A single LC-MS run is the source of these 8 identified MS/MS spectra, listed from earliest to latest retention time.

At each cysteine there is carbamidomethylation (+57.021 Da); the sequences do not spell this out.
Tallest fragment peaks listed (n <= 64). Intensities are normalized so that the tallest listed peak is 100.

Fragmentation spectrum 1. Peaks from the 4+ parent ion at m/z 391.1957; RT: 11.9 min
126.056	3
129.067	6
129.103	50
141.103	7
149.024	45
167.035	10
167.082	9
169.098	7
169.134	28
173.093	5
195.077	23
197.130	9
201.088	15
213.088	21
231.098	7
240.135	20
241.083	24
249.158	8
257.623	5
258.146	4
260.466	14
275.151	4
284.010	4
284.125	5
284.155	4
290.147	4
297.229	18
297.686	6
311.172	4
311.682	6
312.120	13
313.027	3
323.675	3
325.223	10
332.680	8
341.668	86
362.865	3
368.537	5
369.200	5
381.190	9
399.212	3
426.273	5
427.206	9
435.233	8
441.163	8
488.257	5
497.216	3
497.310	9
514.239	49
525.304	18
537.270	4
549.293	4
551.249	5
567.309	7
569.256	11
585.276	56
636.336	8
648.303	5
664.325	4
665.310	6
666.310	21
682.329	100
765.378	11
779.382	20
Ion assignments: 141.10 is int(PA-CO); 169.10 is int(PA); 169.13 is int(PV-CO); 173.09 is int(EA-CO); 197.13 is int(PV); 201.09 is int(EA); 231.10 is a2+; 240.14 is int(EK-H2O); 241.08 is b2-H2O+; 257.62 is y4++; 258.15 is int(EK); 260.47 is y7+++; 290.15 is y2+; 312.12 is b3-H2O+; 325.22 is int(KPV); 341.67 is y6++; 368.54 is y10+++; 381.19 is y7-H2O++; 427.21 is y3+; 435.23 is y12+++; 441.16 is b4-H2O+; 488.26 is y9++; 497.22 is y4-NH3+; 514.24 is y4+; 549.29 is int(PASHR); 569.26 is b5-H2O+; 585.28 is y5+; 666.31 is b6-H2O+; 682.33 is y6+; 765.38 is b7-H2O+; 779.38 is y7+
Best candidate: EEAEKPVPPASHRD [firm, 99%]
Chemical formula: C66H104N20O24

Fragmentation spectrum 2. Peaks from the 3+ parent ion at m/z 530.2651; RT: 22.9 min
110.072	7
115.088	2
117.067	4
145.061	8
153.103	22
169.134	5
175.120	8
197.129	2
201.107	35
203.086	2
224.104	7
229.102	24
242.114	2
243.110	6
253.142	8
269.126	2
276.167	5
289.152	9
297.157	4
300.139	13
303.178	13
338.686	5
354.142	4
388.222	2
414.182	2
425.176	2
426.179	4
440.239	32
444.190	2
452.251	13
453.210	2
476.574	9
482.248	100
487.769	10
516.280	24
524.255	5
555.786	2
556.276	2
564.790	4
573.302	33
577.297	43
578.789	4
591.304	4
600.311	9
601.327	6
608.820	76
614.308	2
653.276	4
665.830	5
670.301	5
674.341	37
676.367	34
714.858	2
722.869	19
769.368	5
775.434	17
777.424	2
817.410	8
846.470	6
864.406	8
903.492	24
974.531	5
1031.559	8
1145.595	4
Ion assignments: 110.07 is H immonium; 117.07 is a2+; 145.06 is b2+; 175.12 is y1+; 201.11 is int(PM-CO); 203.09 is int(MA); 224.10 is b3-H2O+; 229.10 is int(PM); 242.11 is b3+; 243.11 is int(ANG); 289.15 is y4++; 300.14 is int(PMA); 303.18 is y2+; 338.69 is y5++; 388.22 is y6++; 414.18 is int(PMAN); 426.18 is b5-H2O+; 440.24 is y3+; 444.19 is b5+; 452.25 is y8++; 482.25 is y14+++; 487.77 is y9++; 516.28 is y10++; 564.79 is y11-NH3++; 573.30 is y11++; 577.30 is y4+; 600.31 is y12-NH3++; 608.82 is y12++; 665.83 is y13-NH3++; 674.34 is y13++; 676.37 is y5+; 722.87 is y14++; 775.43 is y6+; 846.47 is y7+; 903.49 is y8+; 974.53 is y9+; 1031.56 is y10+; 1145.60 is y11+
Best candidate: GSPMANGAGAVVHHQR [firm, 99%]
Chemical formula: C65H105N25O20S

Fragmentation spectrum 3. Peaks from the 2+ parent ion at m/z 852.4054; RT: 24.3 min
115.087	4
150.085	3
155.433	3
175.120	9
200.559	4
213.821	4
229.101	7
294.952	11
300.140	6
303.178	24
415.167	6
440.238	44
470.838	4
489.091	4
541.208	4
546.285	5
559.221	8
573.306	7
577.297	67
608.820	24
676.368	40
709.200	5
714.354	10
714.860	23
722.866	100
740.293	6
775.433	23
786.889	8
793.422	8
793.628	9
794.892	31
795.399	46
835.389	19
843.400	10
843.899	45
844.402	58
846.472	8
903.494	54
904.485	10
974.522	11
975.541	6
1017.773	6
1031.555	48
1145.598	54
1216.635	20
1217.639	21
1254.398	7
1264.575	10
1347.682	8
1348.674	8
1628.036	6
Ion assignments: 175.12 is y1+; 229.10 is int(PM); 300.14 is int(PMA); 303.18 is y2+; 440.24 is y3+; 541.21 is b6-H2O+; 559.22 is b6+; 573.31 is y11++; 577.30 is y4+; 608.82 is y12++; 676.37 is y5+; 714.35 is y14-NH3++; 722.87 is y14++; 775.43 is y6+; 794.89 is y16++; 795.40 is y16++ iso1; 843.40 is precursor-H2O++; 843.90 is precursor-NH3++; 844.40 is precursor-NH3++ iso1; 846.47 is y7+; 903.49 is y8+; 974.52 is y9+; 1031.56 is y10+; 1145.60 is y11+; 1216.64 is y12+; 1217.64 is y12+ iso1; 1264.58 is b14+; 1347.68 is y13+; 1348.67 is y13+ iso1
Best candidate: DGSPMANGAGAVVHHQR [firm, 99%]
Chemical formula: C69H110N26O23S

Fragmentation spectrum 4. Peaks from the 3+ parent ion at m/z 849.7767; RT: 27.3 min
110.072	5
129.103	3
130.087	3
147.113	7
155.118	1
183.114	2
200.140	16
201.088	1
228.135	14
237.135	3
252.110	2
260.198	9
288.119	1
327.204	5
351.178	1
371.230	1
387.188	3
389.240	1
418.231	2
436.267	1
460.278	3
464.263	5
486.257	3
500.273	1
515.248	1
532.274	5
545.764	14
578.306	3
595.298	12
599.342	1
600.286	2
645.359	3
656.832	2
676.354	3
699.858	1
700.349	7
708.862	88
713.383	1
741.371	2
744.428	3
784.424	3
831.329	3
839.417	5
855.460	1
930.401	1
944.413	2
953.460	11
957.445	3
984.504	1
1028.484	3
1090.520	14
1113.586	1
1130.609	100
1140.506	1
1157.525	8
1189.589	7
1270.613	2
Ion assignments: 110.07 is H immonium; 129.10 is y1-H2O+; 130.09 is y1-NH3+; 147.11 is y1+; 200.14 is int(NI-CO); 201.09 is int(EA); 228.14 is int(NI); 237.14 is int(VH); 252.11 is int(HN); 260.20 is y2+; 288.12 is int(SEA); 327.20 is int(NIV); 351.18 is int(VHN); 371.23 is y3-H2O+; 389.24 is y3+; 460.28 is y4+; 464.26 is int(NIVH); 545.76 is y9++; 595.30 is y10++; 676.35 is y6+; 699.86 is y12-H2O++; 700.35 is y12-NH3++; 708.86 is y12++; 839.42 is y7+; 953.46 is y8+; 1090.52 is y9+; 1189.59 is y10+
Best candidate: [+43.0058]-TSSLRRQMKNIVHNYSEAEIK [firm, 99%]
Chemical formula: C107H179N35O35S

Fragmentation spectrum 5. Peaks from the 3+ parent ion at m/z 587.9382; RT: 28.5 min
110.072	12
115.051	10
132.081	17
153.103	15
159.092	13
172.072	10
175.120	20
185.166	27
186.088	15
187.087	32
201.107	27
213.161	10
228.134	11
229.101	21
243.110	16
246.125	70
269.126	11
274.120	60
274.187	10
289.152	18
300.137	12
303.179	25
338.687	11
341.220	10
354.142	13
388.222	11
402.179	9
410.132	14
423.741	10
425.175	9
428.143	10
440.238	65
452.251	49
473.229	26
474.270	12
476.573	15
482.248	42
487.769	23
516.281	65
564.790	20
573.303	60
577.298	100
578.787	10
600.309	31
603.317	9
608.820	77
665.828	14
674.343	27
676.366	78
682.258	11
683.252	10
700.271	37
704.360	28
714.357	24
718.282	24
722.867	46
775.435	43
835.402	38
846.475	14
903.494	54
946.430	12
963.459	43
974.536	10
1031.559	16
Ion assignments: 110.07 is H immonium; 172.07 is int(NG); 175.12 is y1+; 186.09 is int(AN); 201.11 is int(PM-CO); 228.13 is int(GAV); 229.10 is int(PM); 243.11 is int(ANG); 289.15 is y4++; 300.14 is int(PMA); 303.18 is y2+; 338.69 is y5++; 388.22 is y6++; 423.74 is y7++; 440.24 is y3+; 452.25 is y8++; 487.77 is y9++; 516.28 is y10++; 564.79 is y11-NH3++; 573.30 is y11++; 577.30 is y4+; 600.31 is y12-NH3++; 608.82 is y12++; 665.83 is y13-NH3++; 674.34 is y13++; 676.37 is y5+; 714.36 is y14-NH3++; 722.87 is y14++; 775.44 is y6+; 846.48 is y7+; 903.49 is y8+; 974.54 is y9+; 1031.56 is y10+
Best candidate: GDGSPMANGAGAVVHHQR picked at isotope +1 [good, 90%]
Chemical formula: C71H113N27O24S

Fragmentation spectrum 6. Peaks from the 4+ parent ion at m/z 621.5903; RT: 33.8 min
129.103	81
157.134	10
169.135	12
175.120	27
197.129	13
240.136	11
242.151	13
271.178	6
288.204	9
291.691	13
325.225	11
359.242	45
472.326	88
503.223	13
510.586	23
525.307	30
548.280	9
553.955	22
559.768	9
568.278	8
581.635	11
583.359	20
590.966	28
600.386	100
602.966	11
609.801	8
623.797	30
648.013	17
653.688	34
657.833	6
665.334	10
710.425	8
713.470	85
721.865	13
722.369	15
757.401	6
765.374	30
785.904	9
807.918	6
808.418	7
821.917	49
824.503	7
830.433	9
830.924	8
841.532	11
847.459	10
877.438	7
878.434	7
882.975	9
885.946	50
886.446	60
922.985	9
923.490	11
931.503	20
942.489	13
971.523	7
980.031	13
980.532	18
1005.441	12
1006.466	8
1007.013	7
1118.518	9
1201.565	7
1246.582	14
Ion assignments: 169.14 is int(PV-CO); 175.12 is y1+; 197.13 is int(PV); 242.15 is int(LQ); 271.18 is y2-NH3+; 288.20 is y2+; 325.23 is int(KPV); 359.24 is y3+; 472.33 is y4+; 510.59 is b14+++; 525.31 is b5+; 548.28 is b15+++; 583.36 is y5-NH3+; 590.97 is b16+++; 600.39 is y5+; 653.69 is y17+++; 713.47 is y6+; 765.37 is b14++; 821.92 is b15++; 824.50 is y7-NH3+; 841.53 is y7+; 847.46 is y14++; 877.44 is b16-NH3++; 882.98 is y15++; 885.95 is b16++; 886.45 is b16++ iso1; 922.99 is y16-NH3++; 923.49 is y16-NH3++ iso1; 931.50 is y16++; 942.49 is b17++; 971.52 is y17-NH3++; 980.03 is y17++; 980.53 is y17++ iso1
Best candidate: AEKPVPPASHRDEDLQLQLALR [firm, 99%]
Chemical formula: C108H179N33O34

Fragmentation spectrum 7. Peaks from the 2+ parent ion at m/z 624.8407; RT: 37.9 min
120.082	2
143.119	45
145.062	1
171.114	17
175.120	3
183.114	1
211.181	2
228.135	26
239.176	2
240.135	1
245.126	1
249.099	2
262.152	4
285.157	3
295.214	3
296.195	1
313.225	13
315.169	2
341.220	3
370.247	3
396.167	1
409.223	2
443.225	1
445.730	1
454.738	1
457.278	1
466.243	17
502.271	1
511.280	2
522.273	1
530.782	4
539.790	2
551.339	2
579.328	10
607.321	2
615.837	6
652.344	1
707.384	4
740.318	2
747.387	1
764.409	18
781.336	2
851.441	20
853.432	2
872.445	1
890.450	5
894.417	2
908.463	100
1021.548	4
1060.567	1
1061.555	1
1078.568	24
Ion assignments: 120.08 is F immonium; 143.12 is a2+; 145.06 is int(GS); 171.11 is b2+; 175.12 is y1+; 228.14 is b3+; 245.13 is y2-NH3+; 262.15 is y2+; 313.23 is a4+; 315.17 is int(GIGS); 341.22 is b4+; 409.22 is y3+; 445.73 is y9-H2O++; 454.74 is y9++; 466.24 is y4+; 502.27 is y10-H2O++; 511.28 is y10++; 530.78 is y11-H2O++; 539.79 is y11++; 579.33 is y5+; 615.84 is precursor-H2O++; 652.34 is b8-H2O+; 707.38 is y6+; 747.39 is y7-NH3+; 764.41 is y7+; 851.44 is y8+; 890.45 is y9-H2O+; 908.46 is y9+; 1021.55 is y10+; 1060.57 is y11-H2O+; 1078.57 is y11+
Best candidate: GIGIGSGQLGFSR [firm, 99%]
Chemical formula: C54H89N17O17

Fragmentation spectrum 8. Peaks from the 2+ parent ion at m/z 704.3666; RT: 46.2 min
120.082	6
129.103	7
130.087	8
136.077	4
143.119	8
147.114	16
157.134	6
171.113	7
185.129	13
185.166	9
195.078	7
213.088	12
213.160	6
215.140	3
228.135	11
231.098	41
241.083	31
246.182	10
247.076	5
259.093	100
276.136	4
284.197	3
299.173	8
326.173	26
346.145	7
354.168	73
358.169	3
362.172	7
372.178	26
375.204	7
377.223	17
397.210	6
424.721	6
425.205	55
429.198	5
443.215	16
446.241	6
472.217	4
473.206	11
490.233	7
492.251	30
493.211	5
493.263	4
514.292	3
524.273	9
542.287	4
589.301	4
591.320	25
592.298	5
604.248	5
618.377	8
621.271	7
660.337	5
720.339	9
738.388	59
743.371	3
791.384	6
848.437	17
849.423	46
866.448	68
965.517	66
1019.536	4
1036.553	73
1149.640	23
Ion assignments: 120.08 is F immonium; 129.10 is y1-H2O+; 130.09 is y1-NH3+; 143.12 is int(AV-CO); 147.11 is y1+; 157.13 is int(IA-CO); 171.11 is int(AV); 185.13 is int(IA); 228.14 is int(VQ); 231.10 is a2+; 241.08 is b2-H2O+; 246.18 is y2+; 247.08 is int(DM); 259.09 is b2+; 276.14 is int(QF); 284.20 is int(IAV); 299.17 is int(AVQ); 346.15 is int(VDM); 354.17 is b3-H2O+; 362.17 is int(FVD); 372.18 is b3+; 375.20 is int(VQF); 377.22 is y3+; 424.72 is y7-H2O++; 425.21 is b4-H2O+; 443.22 is b4+; 446.24 is int(AVQF); 490.23 is int(QFVD); 492.25 is y4+; 493.21 is int(FVDM); 514.29 is a5+; 524.27 is b5-H2O+; 542.29 is b5+; 591.32 is y5+; 738.39 is y6+; 848.44 is y7-H2O+; 849.42 is y7-NH3+; 866.45 is y7+; 965.52 is y8+; 1019.54 is y9-NH3+; 1036.55 is y9+; 1149.64 is y10+
Best candidate: EEIAVQFVDMVK [firm, 99%]
Chemical formula: C63H102N14O20S

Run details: Sampled organism(s): Homo sapiens. Peptides were fragmented with HCD.